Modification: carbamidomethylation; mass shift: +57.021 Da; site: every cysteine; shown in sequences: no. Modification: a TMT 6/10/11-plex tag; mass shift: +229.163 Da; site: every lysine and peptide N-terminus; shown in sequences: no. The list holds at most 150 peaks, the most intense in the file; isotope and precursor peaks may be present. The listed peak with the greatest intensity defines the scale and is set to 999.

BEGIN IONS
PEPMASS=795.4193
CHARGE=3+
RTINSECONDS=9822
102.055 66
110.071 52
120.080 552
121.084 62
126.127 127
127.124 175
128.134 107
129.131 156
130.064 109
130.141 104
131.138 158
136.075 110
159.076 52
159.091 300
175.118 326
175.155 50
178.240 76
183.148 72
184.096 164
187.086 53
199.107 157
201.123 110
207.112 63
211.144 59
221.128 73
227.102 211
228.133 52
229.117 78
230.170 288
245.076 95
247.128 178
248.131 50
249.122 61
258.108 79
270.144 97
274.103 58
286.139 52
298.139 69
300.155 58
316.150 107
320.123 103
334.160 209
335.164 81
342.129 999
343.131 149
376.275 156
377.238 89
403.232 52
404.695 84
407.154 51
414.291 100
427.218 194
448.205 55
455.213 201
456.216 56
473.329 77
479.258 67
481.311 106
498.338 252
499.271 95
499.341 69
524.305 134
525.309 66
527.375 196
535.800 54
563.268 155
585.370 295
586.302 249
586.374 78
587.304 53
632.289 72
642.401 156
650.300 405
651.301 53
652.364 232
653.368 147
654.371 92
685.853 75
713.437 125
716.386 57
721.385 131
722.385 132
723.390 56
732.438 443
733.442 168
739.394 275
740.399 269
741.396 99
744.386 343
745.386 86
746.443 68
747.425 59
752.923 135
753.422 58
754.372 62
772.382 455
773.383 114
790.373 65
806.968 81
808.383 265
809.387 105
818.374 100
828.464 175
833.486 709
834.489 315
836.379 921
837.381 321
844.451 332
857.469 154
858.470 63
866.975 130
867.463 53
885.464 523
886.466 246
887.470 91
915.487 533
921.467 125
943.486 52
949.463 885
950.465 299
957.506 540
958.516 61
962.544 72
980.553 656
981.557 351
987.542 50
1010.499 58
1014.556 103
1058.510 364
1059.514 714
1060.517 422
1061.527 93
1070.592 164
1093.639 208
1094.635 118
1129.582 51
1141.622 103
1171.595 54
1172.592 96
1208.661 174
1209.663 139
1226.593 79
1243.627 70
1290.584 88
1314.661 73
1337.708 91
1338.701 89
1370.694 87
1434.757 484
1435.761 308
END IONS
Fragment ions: 175.118 y1, 403.232 y3, 716.386 y6, 844.451 y8, 915.487 y9, 1014.556 y10, 1129.582 y11, 1243.627 y12, 1314.661 y13, 414.291 b2, 527.375 b3, 642.401 b4, 713.437 b5, 828.464 b6, 957.506 b7, 1070.592 b8, 1141.622 b9, 1370.694 b11, 499.271 y10-NH3²⁺, 1226.593 y12-NH3, 102.055 Imm-E, 230.170 tag ion, 126.127 reporter, 127.124 reporter, 128.134 reporter, 129.131 reporter, 130.141 reporter, 131.138 reporter, 958.516 b7 13C
Best hit: ALIN[Deamidated]ADELANDVAGAEALLDR
Confidence in the match: confident, 99%
Mods: deamidation on N4
Molecular formula: C99[13C]4H171N26[15N]O37
Theoretical neutral mass: 2383.2434 Da
Explained intensity: 18%
Cleavages seen: 15 of 20
Protein's organism: Felis catus

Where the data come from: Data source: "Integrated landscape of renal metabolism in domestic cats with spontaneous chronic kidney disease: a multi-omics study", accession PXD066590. The sample under study is from Felis catus. Experimental condition: material: kidney cortex. Proteolysis was carried out with trypsin. Run on Orbitrap Fusion Lumos.